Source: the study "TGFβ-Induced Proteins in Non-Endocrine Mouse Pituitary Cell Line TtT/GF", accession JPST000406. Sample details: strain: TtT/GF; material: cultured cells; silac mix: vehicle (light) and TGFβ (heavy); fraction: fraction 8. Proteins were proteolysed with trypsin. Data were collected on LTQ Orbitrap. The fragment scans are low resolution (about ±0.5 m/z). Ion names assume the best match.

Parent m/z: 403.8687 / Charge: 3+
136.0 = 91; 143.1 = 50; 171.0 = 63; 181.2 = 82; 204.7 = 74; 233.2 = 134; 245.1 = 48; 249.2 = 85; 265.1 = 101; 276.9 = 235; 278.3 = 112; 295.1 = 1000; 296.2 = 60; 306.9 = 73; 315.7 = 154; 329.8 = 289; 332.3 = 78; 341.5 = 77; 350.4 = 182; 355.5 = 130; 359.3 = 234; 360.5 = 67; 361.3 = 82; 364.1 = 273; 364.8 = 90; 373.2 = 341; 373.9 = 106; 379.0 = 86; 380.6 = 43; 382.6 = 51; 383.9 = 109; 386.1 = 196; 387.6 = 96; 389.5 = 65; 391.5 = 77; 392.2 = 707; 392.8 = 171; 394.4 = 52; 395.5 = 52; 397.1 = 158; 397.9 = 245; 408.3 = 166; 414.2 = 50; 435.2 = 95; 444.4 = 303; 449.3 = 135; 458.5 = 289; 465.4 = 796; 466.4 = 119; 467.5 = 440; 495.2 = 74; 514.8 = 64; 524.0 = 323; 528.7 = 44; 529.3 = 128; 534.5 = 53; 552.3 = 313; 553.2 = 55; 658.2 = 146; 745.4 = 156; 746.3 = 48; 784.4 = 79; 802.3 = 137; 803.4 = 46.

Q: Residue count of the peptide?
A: It contains 10 residues.

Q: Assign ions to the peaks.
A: 181.2 = y1, 295.1 = y2, 408.3 = y3, 204.7 = y3(2+), 465.4 = y4, 233.2 = y4(2+), 552.3 = y5, 276.9 = y5(2+), 467.5 = y8(2+), 524.0 = y9(2+), 414.2 = b3, 529.3 = b4, 265.1 = b4(2+), 658.2 = b5, 329.8 = b5(2+), 745.4 = b6, 373.2 = b6(2+), 802.3 = b7, 364.1 = b6-H2O(2+), 784.4 = b7-H2O, 392.8 = b7-H2O(2+), 449.3 = b8-H2O(2+), 249.2 = a2, 458.5 = b8(2+) or y8-H2O(2+), 397.9 = precursor-H2O(3+), 136.0 = immonium Y, 466.4 = y4 iso1, 553.2 = y5 iso1, 746.3 = b6 iso1, 803.4 = b7 iso1

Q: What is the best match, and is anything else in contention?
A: YLHDESGLNR(+6)
Confidence: high, 99%

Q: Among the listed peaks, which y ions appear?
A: y1, y2, y3, y4, y5, y8 and y9.

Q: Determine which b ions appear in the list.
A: b3, b4, b5, b6 and b7.